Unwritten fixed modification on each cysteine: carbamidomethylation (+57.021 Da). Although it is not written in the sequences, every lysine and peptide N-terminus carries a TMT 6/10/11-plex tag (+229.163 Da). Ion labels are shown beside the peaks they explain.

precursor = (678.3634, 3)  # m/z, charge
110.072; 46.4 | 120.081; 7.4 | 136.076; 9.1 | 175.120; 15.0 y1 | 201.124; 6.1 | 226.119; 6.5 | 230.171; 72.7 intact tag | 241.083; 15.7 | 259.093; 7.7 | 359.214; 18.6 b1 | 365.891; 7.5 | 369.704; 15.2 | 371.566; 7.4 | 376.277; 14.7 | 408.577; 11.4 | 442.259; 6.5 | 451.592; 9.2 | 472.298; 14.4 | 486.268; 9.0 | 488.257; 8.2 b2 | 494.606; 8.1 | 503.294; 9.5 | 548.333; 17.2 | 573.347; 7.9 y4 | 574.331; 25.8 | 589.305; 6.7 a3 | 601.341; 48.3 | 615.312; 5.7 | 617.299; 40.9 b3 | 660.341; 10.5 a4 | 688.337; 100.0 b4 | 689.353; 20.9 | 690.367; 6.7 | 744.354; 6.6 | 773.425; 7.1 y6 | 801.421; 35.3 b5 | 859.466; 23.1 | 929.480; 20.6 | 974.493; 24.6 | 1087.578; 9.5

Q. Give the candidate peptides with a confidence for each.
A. EEEALRM[Oxidation]REAELRR - 99%

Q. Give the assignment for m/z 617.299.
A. m/z 617.299 corresponds to b3, i.e. the first 3 residues (EEE), charge 1+.